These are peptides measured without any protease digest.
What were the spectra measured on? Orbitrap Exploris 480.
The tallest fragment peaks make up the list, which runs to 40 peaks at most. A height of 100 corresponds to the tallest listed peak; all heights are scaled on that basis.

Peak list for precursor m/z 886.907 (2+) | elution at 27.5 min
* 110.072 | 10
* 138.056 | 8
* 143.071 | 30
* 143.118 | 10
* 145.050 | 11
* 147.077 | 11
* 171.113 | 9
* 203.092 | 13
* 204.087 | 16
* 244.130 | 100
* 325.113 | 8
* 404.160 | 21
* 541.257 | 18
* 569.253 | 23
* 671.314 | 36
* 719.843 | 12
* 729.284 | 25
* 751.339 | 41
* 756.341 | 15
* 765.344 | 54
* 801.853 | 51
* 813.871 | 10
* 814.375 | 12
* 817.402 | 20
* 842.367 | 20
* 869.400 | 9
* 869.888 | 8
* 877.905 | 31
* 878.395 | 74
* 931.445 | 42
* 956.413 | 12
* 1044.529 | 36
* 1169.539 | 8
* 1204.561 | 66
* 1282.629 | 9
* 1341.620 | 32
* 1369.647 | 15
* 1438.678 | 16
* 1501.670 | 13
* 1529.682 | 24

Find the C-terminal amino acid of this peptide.
Glutamine [Q].

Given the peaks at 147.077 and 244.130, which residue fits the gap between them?
The step is 97.053; proline (P) has residue mass 97.053 and matches it.

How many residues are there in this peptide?
15 residues long.

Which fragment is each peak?
  110.072 immonium H
  143.118 a2+
  147.077 y1+
  171.113 b2+
  244.130 y2+
  404.160 y3+
  541.257 a5+
  569.253 b5+
  671.314 y11++
  729.284 b6+
  756.341 b13-H2O++
  765.344 b13++
  801.853 y13++
  813.871 b14++
  814.375 a7+
  817.402 y7+
  842.367 b7+
  877.905 precursor-H2O++
  878.395 precursor-NH3++
  931.445 y8+
  956.413 b8+
  1044.529 y9+
  1169.539 b10+
  1204.561 y10+
  1282.629 b11+
  1341.620 y11+
  1369.647 b12+
  1529.682 b13+

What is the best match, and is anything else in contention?
GITC(cam)HC(cam)INGRLSC(cam)PQ (confidence 99%)